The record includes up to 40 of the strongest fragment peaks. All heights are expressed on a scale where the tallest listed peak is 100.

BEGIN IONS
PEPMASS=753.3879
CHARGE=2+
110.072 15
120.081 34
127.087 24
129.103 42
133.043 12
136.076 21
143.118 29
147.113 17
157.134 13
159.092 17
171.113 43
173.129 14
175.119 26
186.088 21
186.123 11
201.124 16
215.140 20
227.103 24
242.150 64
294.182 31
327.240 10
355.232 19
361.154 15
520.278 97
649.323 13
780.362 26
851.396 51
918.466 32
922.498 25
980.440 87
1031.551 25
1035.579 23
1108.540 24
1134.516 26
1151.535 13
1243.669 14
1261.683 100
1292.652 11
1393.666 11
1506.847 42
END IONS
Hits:
1) AVALK[Carbamyl]EAMEPEFK, 90%
Chemical formula: C67H108N16O21S; Mass error: +1.1 ppm; Share of listed intensity explained: 54%; Backbone bonds with an ion: 10 of 12; Precursor neutral mass: 1504.761 Da; Order not fixed by the main ion series: A1-V2, P10-E11
Interpreted peaks: [(520.278, "y4"), (980.440, "y8"), (242.150, "b3"), (851.396, "y7"), (171.113, "b2"), (129.103, "y1-H2O"), (120.081, "immonium F"), (294.182, "y2"), (143.118, "a2"), (780.362, "y6"), (1134.516, "y9-NH3"), (227.103, "int(EP)"), (355.232, "b4"), (147.113, "y1"), (1151.535, "y9"), (649.323, "y5"), (327.240, "a4")]

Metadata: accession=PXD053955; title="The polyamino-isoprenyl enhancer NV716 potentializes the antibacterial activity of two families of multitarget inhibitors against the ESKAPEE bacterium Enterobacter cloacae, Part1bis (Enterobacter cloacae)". The origin of the sample is Enterobacter cloacae. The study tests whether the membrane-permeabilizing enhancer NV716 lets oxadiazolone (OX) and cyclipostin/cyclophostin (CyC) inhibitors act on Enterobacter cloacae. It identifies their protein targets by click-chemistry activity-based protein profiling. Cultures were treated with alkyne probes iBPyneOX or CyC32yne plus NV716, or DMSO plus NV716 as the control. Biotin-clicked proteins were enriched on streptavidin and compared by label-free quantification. Experimental condition: strain: ATCC 23355; material: cell lysate; extract: streptavidin enrichment of click-labelled proteins. Digestion protease: trypsin. The experiment used Q Exactive Plus as its mass spectrometer. The peak lists were processed by MaxQuant, which moves fragments of known charge to their 1+ m/z.